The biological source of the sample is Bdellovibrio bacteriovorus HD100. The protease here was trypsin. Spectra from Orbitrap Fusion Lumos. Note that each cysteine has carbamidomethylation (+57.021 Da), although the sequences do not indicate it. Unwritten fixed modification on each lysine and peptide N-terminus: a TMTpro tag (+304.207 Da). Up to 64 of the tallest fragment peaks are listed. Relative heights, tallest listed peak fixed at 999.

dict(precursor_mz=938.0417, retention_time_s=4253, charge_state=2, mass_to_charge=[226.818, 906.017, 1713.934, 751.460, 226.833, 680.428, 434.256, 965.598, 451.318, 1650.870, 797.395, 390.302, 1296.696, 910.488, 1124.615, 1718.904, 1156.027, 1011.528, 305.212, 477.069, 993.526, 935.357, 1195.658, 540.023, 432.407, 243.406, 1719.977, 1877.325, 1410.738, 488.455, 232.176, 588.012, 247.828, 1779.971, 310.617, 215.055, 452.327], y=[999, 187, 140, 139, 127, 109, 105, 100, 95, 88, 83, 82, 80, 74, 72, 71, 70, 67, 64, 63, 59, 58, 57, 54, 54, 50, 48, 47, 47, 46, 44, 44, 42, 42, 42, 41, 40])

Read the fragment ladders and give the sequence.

Neutral mass 1874.069 Da (precursor m/z 938.0417, 2+).

With water plus a proton (19.018) as the starting point, the y ladder from the C-terminus reads:
y1 451.318: +432.300 = K(+304.21)
y3 680.428: +229.110 = a gap, perhaps Q + T
y4 751.460: +71.032 = A
y6 965.598: +214.138 = a gap, perhaps L/I + T
From the final y ion to the full peptide (MH+): 909.48 = a gap, not read here

b series, N-terminal residue first, counted from a proton (1.007):
b1 434.256: +433.249 = E with the terminal +304.21
b? 797.395: +363.139 = a gap, not read here
b? 910.488: +113.093 = L/I
b? 1011.528: +101.040 = T
b? 1124.615: +113.087 = L/I
b? 1195.658: +71.043 = A
b? 1296.696: +101.038 = T
From the last b ion to the whole peptide (MH+, less water): 560.37 = a gap, perhaps K(+304.21) + Q

b 1296.696 plus y 451.318 differs from the neutral mass plus two protons by 128.07 = Q

Partial sequence: E{363.139}LTLATQK. Leu and Ile weigh the same, so both are written L.

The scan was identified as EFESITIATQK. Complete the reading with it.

FES accounts for the 363.139 gap (calc. 363.143).
The peptide's calculated mass is 1874.065 Da.

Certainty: firm
What each peak is:
751.460,y4
680.428,y3
434.256,b1
965.598,y6
451.318,y1
797.395,b4
1296.696,b9
910.488,b5
1124.615,b7
1011.528,b6
305.212,whole tag
993.526,b6-H2O
1195.658,b8